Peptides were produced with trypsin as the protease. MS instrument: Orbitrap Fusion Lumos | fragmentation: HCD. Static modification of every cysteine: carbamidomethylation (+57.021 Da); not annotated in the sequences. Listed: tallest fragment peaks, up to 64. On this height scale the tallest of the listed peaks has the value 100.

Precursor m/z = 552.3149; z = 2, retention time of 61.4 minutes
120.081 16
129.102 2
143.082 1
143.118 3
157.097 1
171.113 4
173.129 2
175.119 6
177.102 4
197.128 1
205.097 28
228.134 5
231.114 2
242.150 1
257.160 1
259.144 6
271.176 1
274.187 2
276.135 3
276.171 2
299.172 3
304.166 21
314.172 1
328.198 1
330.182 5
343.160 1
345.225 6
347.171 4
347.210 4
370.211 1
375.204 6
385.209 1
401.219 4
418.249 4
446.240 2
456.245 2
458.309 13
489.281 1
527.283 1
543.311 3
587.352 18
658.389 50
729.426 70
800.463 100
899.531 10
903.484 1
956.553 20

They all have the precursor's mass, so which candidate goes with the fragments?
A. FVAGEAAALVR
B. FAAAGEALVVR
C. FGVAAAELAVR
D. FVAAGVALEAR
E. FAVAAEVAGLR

Answer: C, FGVAAAELAVR.

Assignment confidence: 0.99
Peak identities: {"120.081": "imm F", "129.102": "internal GV-CO", "143.082": "internal AA", "143.118": "internal VA-CO", "157.097": "internal GV", "171.113": "internal VA", "175.119": "y1", "177.102": "a2", "205.097": "b2", "228.134": "internal GVA", "242.150": "internal VAA", "257.160": "y2-NH3", "274.187": "y2", "276.171": "a3", "299.172": "internal GVAA", "304.166": "b3", "314.172": "internal AEL", "328.198": "y3-NH3", "343.160": "internal AAAE", "345.225": "y3", "347.210": "a4", "375.204": "b4", "385.209": "internal AAEL", "446.240": "b5", "458.309": "y4", "543.311": "precursor-H2O++", "587.352": "y5", "658.389": "y6", "729.426": "y7", "800.463": "y8", "899.531": "y9", "956.553": "y10"}